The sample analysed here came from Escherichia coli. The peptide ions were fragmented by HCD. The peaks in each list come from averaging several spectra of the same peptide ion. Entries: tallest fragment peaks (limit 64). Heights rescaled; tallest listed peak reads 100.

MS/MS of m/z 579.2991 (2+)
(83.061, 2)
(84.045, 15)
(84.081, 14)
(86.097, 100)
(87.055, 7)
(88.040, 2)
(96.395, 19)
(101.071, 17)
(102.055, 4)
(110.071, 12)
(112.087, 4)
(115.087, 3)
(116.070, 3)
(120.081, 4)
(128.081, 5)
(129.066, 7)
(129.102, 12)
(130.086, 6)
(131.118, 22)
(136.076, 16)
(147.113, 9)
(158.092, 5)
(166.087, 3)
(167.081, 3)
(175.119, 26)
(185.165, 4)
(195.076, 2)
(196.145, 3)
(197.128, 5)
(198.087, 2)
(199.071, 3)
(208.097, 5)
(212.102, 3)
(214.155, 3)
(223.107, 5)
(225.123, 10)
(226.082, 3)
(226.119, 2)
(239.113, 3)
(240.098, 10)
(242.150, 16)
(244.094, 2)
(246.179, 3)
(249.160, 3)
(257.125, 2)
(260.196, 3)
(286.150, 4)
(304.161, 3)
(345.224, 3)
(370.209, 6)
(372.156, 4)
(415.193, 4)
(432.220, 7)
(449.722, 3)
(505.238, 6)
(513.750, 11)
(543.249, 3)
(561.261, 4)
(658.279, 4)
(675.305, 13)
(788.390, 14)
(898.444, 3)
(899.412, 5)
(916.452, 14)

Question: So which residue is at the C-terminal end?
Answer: R, that is, arginine.

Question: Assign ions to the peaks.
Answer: 84.045 -> immonium E-H2O, 86.097 -> immonium L/I, 87.055 -> immonium N, 101.071 -> immonium Q, 102.055 -> immonium E, 112.087 -> immonium R-NH3, 158.092 -> y1-NH3, 175.119 -> y1, 214.155 -> a2, 225.123 -> b2-NH3, 226.082 -> int NE-H2O, 242.150 -> b2, 244.094 -> int NE, 257.125 -> int QQ, 286.150 -> y2-H2O, 304.161 -> y2, 370.209 -> b3, 372.156 -> int NEQ, 415.193 -> y3-NH3, 432.220 -> y3, 449.722 -> y7-H2O^2+, 513.750 -> y8-H2O^2+, 543.249 -> y4-H2O, 561.261 -> y4, 658.279 -> y5-NH3, 675.305 -> y5, 788.390 -> y6, 898.444 -> y7-H2O, 916.452 -> y7

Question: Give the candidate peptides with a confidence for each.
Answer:
1. IQQLNEQER	0.99

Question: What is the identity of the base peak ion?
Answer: The ion immonium L/I gives the peak at m/z 86.097; it corresponds to the immonium ion of leucine or isoleucine.

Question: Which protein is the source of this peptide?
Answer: Hydrogenase-1 large chain (hyaB, P0ACD8), residues 386 to 394.

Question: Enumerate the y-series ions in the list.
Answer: y1, y2, y3, y4, y5, y6 and y7.

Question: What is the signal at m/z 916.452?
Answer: The m/z 916.452 peak is y7, meaning the last 7 residues (QLNEQER), charge 1+.